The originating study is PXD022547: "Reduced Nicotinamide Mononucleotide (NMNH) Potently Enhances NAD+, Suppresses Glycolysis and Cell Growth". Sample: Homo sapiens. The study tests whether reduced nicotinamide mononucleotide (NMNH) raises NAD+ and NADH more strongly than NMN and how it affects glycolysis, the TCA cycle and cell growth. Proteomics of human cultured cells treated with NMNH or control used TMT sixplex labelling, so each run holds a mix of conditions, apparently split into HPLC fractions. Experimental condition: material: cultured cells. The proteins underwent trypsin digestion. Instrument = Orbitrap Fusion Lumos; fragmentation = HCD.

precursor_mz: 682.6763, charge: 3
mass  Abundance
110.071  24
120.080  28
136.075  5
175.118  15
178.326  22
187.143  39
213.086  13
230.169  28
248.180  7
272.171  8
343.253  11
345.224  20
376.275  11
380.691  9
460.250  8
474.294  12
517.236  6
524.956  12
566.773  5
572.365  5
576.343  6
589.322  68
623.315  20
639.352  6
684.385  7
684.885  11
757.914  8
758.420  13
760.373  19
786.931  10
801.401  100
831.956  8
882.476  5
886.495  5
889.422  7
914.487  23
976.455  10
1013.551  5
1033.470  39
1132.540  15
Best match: [TMT6plex]-IMDPN[Deamidated]IVGSEHYDVAR
Confidence: highly likely, 95%
PTMs: a TMT 6/10/11-plex tag on the N-terminus and deamidation on N5
Chemical formula: C86[13C]4H141N22[15N]O29S
Monoisotopic mass: 2045.0091 Da
Precursor error: -1.0 ppm
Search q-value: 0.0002
Source protein: ATP synthase F(1) complex subunit beta, mitochondrial (ATP5F1B, P06576)
Precursor neutral mass: 2045.007 Da
Order not shown by the fragments: P4-N5, V14-A15
Ion assignments: 175.12 (y1+ +R) | 345.22 (y3+ +VA) | 460.25 (y4+ +D) | 623.32 (y5+ +Y) | 760.37 (y6+ +H) | 380.69 (y6++) | 889.42 (y7+ +E) | 976.46 (y8+ +S) | 1033.47 (y9+ +G) | 517.24 (y9++) | 1132.54 (y10+ +V) | 566.77 (y10++) | 343.25 (b1+ +[TMT6plex]-I) | 474.29 (b2+ +M) | 589.32 (b3+ +D) | 801.40 (b5+ +PN[Deamidated]) | 914.49 (b6+ +I) | 1013.55 (b7+ +V) | 886.50 (a6+) | 213.09 (internal DP) | 110.07 (immonium H) | 136.08 (immonium Y) | 230.17 (cleaved tag)